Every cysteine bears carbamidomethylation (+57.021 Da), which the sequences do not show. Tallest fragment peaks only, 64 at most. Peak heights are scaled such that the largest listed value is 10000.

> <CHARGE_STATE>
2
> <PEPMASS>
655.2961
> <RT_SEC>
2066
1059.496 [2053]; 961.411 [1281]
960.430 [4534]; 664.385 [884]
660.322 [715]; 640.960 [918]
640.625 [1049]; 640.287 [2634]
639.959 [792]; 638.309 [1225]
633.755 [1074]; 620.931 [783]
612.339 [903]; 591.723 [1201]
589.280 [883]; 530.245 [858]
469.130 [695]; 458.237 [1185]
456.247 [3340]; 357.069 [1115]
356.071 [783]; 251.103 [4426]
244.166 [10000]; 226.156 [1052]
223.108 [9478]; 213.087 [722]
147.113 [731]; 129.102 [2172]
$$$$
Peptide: SYVGDQAMHSSK [0.99]
PTMs: none; Calculated mass: 1308.5769 Da; Precursor mass error: +0.6 ppm; Explained intensity: 47%; Backbone bonds with an ion: 6 of 11; Residues the ladder does not order: S1-Y2, G4-Q6, H9-S11
Fragment ions: y(1) 147.113, y(4) 458.237, y(5) 589.280, y(6) 660.322, y(9) 960.430, y(10) 1059.496, y(10)²⁺ 530.245, b(2) 251.103, y(1)-H2O 129.102, a(2) 223.108

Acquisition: The peptides come from proteins digested with trypsin. Run on Q Exactive.